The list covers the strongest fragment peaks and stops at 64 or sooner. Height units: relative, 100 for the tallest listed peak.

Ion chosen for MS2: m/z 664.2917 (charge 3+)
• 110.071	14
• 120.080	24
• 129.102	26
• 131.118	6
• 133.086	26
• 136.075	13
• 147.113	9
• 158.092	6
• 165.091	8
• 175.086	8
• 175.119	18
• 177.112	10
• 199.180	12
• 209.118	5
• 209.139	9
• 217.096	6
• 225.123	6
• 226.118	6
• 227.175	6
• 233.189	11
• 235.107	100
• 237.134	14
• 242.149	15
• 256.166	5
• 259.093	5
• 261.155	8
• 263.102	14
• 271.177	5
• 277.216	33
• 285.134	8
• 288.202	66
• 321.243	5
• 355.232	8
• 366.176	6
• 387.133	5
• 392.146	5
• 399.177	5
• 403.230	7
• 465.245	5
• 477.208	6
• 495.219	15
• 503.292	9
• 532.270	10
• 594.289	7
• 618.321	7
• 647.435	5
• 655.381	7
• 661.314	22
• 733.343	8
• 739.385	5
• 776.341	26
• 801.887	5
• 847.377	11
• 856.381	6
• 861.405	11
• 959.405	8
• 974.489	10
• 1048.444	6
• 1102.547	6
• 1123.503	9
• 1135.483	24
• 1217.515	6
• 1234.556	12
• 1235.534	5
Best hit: DFEEVHVSSNADEEDIR [0.99]
Modifications: none
Elemental formula: C82H123N23O35
Matched intensity: 55%
From protein: Isocitrate dehydrogenase [NAD] subunit gamma, mitochondrial (IDH3G, P51553)
Position in protein: 85-101
Observed mass: 1989.853 Da
Residues whose order the peaks leave open: D1-F2, E4-H6, S9-N10
Peak identities: imm(H) at 110.07; imm(F) at 120.08; y1-NH3 at 158.09; y1 at 175.12; VH-CO internal at 209.14; a2 at 235.11; VH internal at 237.13; EE internal at 259.09; b2 at 263.10; y2-NH3 at 271.18; y2 at 288.20; EVH internal at 366.18; b3 at 392.15; y3 at 403.23; EVHV internal at 465.25; EEVH internal at 495.22; y4 at 532.27; y5 at 661.31; y6 at 776.34; y7 at 847.38; b7 at 856.38; y9 at 1048.44; y10 at 1135.48; y11-NH3 at 1217.52; y11 at 1234.56

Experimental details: Sample organism: Homo sapiens. Conditions of this sample: clinical group: histologically normal; time: adult; material: B cells; extract: basic reversed-phase peptide fractionation; method: basic reversed-phase fractionation, LTQ Orbitrap Elite; fraction: 12. Fragmentation = HCD.